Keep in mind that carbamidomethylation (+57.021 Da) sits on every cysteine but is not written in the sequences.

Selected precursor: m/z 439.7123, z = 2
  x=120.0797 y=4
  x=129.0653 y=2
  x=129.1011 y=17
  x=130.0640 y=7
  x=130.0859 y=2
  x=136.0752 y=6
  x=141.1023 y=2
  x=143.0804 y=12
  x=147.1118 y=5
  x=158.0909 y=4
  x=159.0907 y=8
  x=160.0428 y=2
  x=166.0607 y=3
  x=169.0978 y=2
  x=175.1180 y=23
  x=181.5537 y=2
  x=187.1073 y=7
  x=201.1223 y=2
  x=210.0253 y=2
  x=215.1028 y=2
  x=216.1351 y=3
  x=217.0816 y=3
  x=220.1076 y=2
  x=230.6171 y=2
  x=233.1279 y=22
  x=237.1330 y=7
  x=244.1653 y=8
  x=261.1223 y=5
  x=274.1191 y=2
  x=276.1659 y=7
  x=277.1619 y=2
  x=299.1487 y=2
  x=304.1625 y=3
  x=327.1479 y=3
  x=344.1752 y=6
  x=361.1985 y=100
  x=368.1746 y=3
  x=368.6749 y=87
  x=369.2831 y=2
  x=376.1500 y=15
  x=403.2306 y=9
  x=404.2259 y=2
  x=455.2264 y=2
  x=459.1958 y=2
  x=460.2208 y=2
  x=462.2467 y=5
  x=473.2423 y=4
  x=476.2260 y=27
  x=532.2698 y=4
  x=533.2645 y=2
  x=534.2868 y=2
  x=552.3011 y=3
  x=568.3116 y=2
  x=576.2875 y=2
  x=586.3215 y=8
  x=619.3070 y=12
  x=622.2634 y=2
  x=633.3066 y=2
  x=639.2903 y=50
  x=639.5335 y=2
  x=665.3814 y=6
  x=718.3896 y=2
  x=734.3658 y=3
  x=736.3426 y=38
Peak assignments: 361.20 (y2), 368.67 (y5(2+)), 639.29 (y4), 736.34 (y5), 476.23 (y3), 175.12 (y1), 233.13 (internal PY-28), 376.15 (internal PYD), 143.08 (b2), 159.09 (W immonium), 344.18 (y2-17), 136.08 (Y immonium), 261.12 (internal PY), 158.09 (y1-17), 141.10 (internal AP-28), 169.10 (internal AP), 622.26 (y4-17), 459.20 (y3-17)
ID: AAPYDWR (99%)
Modified residues: none
Chemical formula: C41H55N11O11
Error: +2.0 ppm
Explained intensity: 70%
Source protein: Phosphatidylcholine-sterol acyltransferase (LCAT, P04180)
Position in protein: 165-171
Organism: Homo sapiens
Observed mass: 877.410 Da

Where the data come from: Source species: Homo sapiens. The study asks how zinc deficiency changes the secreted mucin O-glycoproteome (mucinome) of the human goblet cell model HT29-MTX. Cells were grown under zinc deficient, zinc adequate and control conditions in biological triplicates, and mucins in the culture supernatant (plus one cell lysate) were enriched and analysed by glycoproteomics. The peptides result from digestion with trypsin. MS instrument: Orbitrap Eclipse | fragmentation: HCD.